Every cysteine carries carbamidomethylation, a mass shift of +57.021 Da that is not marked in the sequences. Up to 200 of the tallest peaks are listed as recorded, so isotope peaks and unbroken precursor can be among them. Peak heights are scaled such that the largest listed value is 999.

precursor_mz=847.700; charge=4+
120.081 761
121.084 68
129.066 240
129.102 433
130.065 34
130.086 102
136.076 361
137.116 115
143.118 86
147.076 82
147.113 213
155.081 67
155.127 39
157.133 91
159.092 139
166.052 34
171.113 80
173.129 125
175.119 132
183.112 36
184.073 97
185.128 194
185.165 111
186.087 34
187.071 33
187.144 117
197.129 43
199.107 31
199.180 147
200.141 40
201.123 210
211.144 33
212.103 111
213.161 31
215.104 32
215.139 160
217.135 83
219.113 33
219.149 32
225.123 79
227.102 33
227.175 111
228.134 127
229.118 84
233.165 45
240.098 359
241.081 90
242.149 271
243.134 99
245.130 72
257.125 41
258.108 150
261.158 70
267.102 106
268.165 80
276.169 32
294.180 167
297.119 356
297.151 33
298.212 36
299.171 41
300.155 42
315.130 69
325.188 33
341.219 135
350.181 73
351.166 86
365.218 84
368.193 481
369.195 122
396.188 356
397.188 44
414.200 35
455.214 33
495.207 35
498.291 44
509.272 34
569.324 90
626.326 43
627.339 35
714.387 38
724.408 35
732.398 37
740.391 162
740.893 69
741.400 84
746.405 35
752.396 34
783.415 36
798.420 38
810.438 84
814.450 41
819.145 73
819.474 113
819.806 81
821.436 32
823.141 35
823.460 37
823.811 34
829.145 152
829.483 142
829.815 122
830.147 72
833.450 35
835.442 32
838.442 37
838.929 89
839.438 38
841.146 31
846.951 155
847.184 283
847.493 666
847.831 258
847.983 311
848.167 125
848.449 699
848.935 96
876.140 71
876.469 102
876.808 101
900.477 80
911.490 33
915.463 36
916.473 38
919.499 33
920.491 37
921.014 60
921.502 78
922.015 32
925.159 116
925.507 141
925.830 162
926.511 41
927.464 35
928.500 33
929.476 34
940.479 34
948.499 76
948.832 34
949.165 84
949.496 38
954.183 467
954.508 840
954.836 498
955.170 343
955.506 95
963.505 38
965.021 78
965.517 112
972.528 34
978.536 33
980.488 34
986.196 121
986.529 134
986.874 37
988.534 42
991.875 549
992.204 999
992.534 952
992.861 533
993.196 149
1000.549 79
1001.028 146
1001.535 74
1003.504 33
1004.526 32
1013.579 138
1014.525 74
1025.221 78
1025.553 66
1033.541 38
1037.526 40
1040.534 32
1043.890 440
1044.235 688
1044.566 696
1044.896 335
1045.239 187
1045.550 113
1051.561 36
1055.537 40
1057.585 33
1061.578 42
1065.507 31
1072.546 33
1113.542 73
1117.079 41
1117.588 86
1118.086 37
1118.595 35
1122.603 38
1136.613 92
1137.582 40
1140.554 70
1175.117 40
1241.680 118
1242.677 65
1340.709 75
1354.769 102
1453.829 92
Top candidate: EQGVLSFWRGNLANVIRYFPTQALNFAFK as its M+1 isotope - 0.40; else EQGVLSFWRGNLAN[Deamidated]VIRYFPTQALNFAFK - 0.35; else EQGVLSFWRGN[Deamidated]LANVIRYFPTQALNFAFK - 0.10
Peak identities, taking the likeliest candidate: 120.081: imm. F, 121.084: imm. F iso1, 129.102: y1-H2O, 130.086: y1-NH3, 136.076: imm. Y, 147.113: y1, 157.133: int. LA-CO, 159.092: imm. W, 171.113: int. PT-CO, 173.129: int. LS-CO, 183.112: y3++, 185.128: int. LA, 185.165: int. VL-CO, 186.087: int. QG, 199.107: int. PT, 200.141: int. NL-CO, 201.123: int. LS, 213.161: int. VL, 217.135: int. FP-CO, 219.113: int. FA, 228.134: int. NL, 240.098: b2-H2O, 241.081: b2-NH3, 245.130: int. FP, 258.108: b2, 276.169: y2-H2O, 294.180: y2, 297.119: b3-H2O, 299.171: int. NLA, 315.130: b3, 365.218: y3, 396.188: b4-H2O, 397.188: b4-H2O iso1, 414.200: b4, 509.272: b5-H2O, 626.326: y5, 783.415: b20+++, 810.438: y7, 876.140: y22+++, 876.469: y22+++ iso1, 876.808: y22+++ iso2, 925.159: y23+++, 954.183: y24+++, 965.021: y16++, 965.517: y16++ iso1, 991.875: y25+++, 992.204: y25+++ iso1, 992.534: y25+++ iso2, 992.861: y25+++ iso3, 1000.549: y17++, 1043.890: y27+++, 1117.079: b19-H2O++, 1117.588: b19-NH3++, 1118.086: b19-NH3++ iso1, 1118.595: b19-NH3++ iso2, 1136.613: y10

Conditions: The biological material was derived from Homo sapiens. Conditions of this sample: material: cells. Enzyme: trypsin. MS/MS fragmentation: HCD.